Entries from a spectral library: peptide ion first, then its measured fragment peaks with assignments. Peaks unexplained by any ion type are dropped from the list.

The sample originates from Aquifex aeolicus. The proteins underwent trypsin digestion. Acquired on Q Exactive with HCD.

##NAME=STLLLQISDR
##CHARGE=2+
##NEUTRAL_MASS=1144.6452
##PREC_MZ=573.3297
[171.076,0.107] (b2-H2O)
[173.128,0.061] (internal-IS-CO)
[175.119,0.240] (y1)
[183.113,0.127] (internal-IS-H2O)
[187.145,0.073] (internal-TL-CO)
[189.087,0.160] (b2)
[199.181,0.198] (internal-LL-CO)
[201.123,0.214] (internal-IS)
[215.138,0.129] (internal-TL)
[227.176,0.123] (internal-LL)
[284.160,0.521] (b3-H2O)
[302.173,0.295] (b3)
[377.179,0.159] (y3)
[415.253,0.117] (b4)
[490.263,0.243] (y4)
[601.299,0.141] (y5-NH3)
[618.322,0.533] (y5)
[731.406,1.000] (y6)
[844.489,0.455] (y7)
[957.573,0.208] (y8)
Estimated confidence: very strong